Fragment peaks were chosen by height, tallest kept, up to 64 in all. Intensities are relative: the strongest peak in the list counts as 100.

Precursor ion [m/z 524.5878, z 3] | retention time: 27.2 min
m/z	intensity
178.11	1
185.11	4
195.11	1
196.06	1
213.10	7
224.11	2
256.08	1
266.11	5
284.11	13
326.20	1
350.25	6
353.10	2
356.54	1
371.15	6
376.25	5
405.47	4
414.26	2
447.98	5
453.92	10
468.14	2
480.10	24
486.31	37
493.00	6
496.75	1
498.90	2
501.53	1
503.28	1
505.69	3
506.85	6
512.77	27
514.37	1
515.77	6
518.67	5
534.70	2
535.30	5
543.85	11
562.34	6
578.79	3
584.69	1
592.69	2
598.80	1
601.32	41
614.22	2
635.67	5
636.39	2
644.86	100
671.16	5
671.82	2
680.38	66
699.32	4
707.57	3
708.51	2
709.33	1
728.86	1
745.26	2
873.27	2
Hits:
* DPASDQMQHWK(+229.16): high
Formula: C65[13C]4H103N18[15N]O21S | Monoisotopic mass: 1570.7401 Da | Bonds covered: 9 of 10 | From protein: Catalase (CAT, P04040) | Order not fixed by the main ion series: D1-P2
Peak labels: 376.25 is y1, 562.34 is y2, 699.32 is y3, 350.25 is y3^2, 414.26 is y4^2, 480.10 is y5^2, 543.85 is y6^2, 601.32 is y7^2, 644.86 is y8^2, 680.38 is y9^2, 453.92 is y9^3, 213.10 is b2, 284.11 is b3, 371.15 is b4, 614.22 is b6, 745.26 is b7, 505.69 is b9^2, 266.11 is b3-H2O, 353.10 is b4-H2O, 468.14 is b5-H2O, 185.11 is a2, 486.31 is y10^3 or b5

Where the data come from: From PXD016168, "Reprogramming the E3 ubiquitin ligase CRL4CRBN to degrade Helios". The biological source of the sample is Homo sapiens. Sample conditions: run type: fraction series; strain: Jurkat; material: cells; health: T-cell acute lymphoblastic leukemia cell line; time: 4 hours; tmt channels: vehicle (DMSO) x3, ALV1 1 µM, ALV2 1 µM; fraction: 1. The digest was prepared with trypsin. Acquired on Orbitrap Fusion Lumos with CID. Fragment m/z values are accurate only to about 0.5.